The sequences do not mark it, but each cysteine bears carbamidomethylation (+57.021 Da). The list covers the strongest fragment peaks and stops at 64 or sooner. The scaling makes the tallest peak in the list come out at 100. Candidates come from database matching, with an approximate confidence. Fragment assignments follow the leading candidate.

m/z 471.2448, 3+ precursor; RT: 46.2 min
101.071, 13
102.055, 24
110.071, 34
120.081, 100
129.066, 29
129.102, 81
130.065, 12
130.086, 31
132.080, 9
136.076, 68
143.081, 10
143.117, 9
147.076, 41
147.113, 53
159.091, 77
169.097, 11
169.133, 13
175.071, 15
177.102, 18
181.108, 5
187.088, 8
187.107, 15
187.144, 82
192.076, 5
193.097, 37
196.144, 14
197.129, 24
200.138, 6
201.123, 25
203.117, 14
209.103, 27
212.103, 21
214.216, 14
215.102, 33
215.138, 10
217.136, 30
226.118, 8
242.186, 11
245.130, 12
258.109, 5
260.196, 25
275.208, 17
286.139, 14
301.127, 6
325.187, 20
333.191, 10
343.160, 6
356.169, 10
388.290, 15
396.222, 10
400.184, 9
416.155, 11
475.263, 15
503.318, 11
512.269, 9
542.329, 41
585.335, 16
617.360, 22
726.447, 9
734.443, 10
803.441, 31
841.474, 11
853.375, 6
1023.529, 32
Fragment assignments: 129.10 y1-H2O | 159.09 imm. W | 136.08 imm. Y | 147.11 y1 | 147.08 a2 | 1023.53 y8 | 803.44 y6 | 130.09 y1-NH3 | 617.36 y5 | 275.21 y2 | 175.07 b2 | 388.29 y3 | 503.32 y4 | 416.16 int. WND | 512.27 y8(2+) | 343.16 int. NDL | 258.11 b3-H2O
Peptide call: SSTIGYWNDLKK
Reliability: 99%
Other contenders: none found
Elemental formula: C64H98N16O20 | Calculated mass: 1410.7143 Da | Precursor error: -1.2 ppm | Share of listed intensity explained: 37% | Bonds covered: 8 of 11 | Protein match: lysozyme (DPMN_110261, A0A9D4KBR2) | Protein positions: 132-143 | Taxon: Dreissena polymorpha | Neutral mass: 1410.713 Da
Another precursor seems to contribute: VDALPNIAK [z=2] - 215.10 b2 | 286.14 b3 | 542.33 y5 | 726.45 y7 | 841.47 y8

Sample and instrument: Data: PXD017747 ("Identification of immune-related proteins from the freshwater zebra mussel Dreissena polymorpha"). Sampled organism(s): Dreissena polymorpha. The enzyme used for digestion was trypsin. The experiment used Q Exactive HF as its mass spectrometer.